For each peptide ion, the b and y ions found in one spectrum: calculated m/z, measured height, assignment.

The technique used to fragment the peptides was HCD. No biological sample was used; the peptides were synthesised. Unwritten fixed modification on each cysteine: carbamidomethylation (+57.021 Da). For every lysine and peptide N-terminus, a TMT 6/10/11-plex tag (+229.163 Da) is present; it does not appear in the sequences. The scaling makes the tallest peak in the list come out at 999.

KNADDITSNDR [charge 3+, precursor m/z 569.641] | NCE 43
{175.119, 629} y1
{290.146, 20} y2
{294.218, 60} b1^2
{351.239, 70} b2^2
{386.758, 40} b3^2
{404.189, 30} y3
{444.271, 290} b4^2
{491.221, 30} y4
{501.785, 999} b5^2
{558.327, 130} b6^2
{592.269, 100} y5
{608.851, 80} b7^2
{652.367, 40} b8^2
{705.353, 280} y6
{709.388, 30} b9^2
{766.901, 150} b10^2
{820.380, 160} y7
{1002.562, 20} b5
{1006.444, 40} y9
{1120.487, 40} y10

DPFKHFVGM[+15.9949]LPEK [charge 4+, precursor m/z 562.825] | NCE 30
{301.689, 500} y3^2
{345.197, 180} b1
{358.231, 60} y4^2
{361.883, 130} b5^3
{376.276, 130} y1
{410.906, 140} b6^3
{443.929, 120} b7^3
{462.936, 330} b8^3
{473.792, 80} b4^2
{505.318, 150} y2
{511.948, 939} b9^3
{542.321, 210} b5^2
{549.642, 360} b10^3
{581.993, 10} b11^3
{602.371, 999} y3
{615.855, 120} b6^2
{625.008, 10} b12^3
{635.367, 50} y12^3
{651.858, 20} y9^2
{665.390, 100} b7^2
{693.900, 90} b8^2
{715.455, 70} y4
{767.418, 230} b9^2
{823.960, 140} b10^2
{919.512, 50} y6
{1018.580, 10} y7

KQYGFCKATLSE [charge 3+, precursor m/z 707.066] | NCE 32
{148.060, 250} y1
{235.092, 655} y2
{294.218, 562} b1^2
{358.247, 999} b2^2
{439.779, 749} b3^2
{468.289, 562} b4^2
{541.824, 562} b5^2
{587.428, 281} b1
{621.839, 406} b6^2
{715.487, 187} b2
{800.468, 437} b7^2
{835.986, 437} b8^2
{877.519, 312} y6
{886.510, 437} b9^2
{1037.550, 219} y7
{1184.618, 156} y8
{1241.640, 312} y9
{1242.671, 250} b6

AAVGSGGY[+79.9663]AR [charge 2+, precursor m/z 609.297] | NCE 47
{175.119, 999} y1
{246.156, 120} y2
{301.207, 659} b1
{372.244, 599} b2
{471.313, 280} b3
{528.334, 200} b4
{603.229, 110} y5
{615.366, 70} b5
{672.388, 130} b6
{690.261, 70} y6
{729.409, 350} b7
{747.282, 140} y7
{846.351, 60} y8
{917.388, 80} y9

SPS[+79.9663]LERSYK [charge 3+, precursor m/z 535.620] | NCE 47
{317.202, 999} b1
{376.276, 749} y1
{391.740, 210} y4^2
{414.255, 30} b2
{456.261, 40} y5^2
{512.803, 40} y6^2
{539.339, 380} y2
{626.371, 509} y3

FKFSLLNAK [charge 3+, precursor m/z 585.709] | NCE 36
{337.724, 10} y4^2
{367.752, 230} b2^2
{376.276, 370} y1
{377.239, 110} b1
{394.266, 20} y5^2
{441.286, 270} b3^2
{447.313, 450} y2
{484.802, 999} b4^2
{541.344, 949} b5^2
{561.356, 959} y3
{597.886, 649} b6^2
{654.908, 529} b7^2
{674.440, 629} y4
{689.945, 210} y8^2
{690.426, 390} b8^2
{734.497, 50} b2
{787.524, 230} y5
{874.556, 220} y6
{881.565, 40} b3
{968.597, 110} b4
{1021.624, 160} y7
{1081.681, 110} b5
{1194.765, 90} b6
{1308.808, 80} b7
{1379.845, 40} b8

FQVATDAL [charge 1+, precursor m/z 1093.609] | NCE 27
{377.239, 170} b1
{505.297, 410} b2
{604.366, 559} b3
{675.403, 500} b4
{717.378, 30} y7
{776.450, 280} b5
{891.477, 999} b6
{962.514, 440} b7

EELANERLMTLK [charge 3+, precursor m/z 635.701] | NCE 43
{359.213, 451} b1
{376.276, 999} y1
{488.255, 752} b2
{489.360, 451} y2
{495.820, 204} y6^2
{536.285, 226} b7^2
{590.407, 483} y3
{601.339, 591} b3
{652.882, 64} y9^2
{658.348, 86} b9^2
{672.377, 451} b4
{708.871, 43} b10^2
{709.424, 107} y10^2
{721.448, 333} y4
{765.413, 64} b11^2
{773.945, 118} y11^2
{786.419, 269} b5
{834.532, 204} y5
{915.462, 161} b6